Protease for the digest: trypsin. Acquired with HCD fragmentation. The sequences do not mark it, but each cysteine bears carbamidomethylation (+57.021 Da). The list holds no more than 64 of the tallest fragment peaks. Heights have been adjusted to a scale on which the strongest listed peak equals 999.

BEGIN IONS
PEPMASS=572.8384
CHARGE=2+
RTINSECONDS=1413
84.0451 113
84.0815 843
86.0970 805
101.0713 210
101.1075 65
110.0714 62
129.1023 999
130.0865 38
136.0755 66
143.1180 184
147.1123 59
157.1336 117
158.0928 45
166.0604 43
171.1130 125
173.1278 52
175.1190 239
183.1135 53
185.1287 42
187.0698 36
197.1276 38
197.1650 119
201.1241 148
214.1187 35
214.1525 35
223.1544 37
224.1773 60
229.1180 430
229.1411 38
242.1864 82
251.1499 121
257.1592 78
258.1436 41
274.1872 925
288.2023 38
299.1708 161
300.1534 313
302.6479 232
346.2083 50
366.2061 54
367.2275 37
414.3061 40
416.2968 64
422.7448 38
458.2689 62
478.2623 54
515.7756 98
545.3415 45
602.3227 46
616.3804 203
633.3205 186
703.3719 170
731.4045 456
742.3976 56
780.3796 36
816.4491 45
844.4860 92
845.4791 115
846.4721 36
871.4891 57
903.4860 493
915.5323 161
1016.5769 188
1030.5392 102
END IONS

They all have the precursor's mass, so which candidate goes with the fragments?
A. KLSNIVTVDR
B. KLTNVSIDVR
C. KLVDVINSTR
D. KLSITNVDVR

D. Matched b and y ions per candidate: 5 for A, 6 for B, 4 for C and 9 for D.

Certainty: 0.99
Ions assigned: {"immonium K-NH3": 84.0815, "immonium L/I": 86.0970, "a(1)": 101.1075, "y(1)-NH3": 158.0928, "y(1)": 175.1190, "b(2)-H2O": 224.1773, "b(2)": 242.1864, "y(2)-NH3": 257.1592, "y(2)": 274.1872, "y(5)": 602.3227, "y(6)": 703.3719, "y(7)": 816.4491, "b(8)": 871.4891, "y(8)": 903.4860, "y(9)": 1016.5769}
Further peaks fit a co-eluting peptide: IDAIDAEKLR (2+), giving b(2) 229.1180, y(2) 288.2023, b(3) 300.1534, y(3) 416.2968, y(4) 545.3415, y(5) 616.3804, y(6) 731.4045, y(7) 844.4860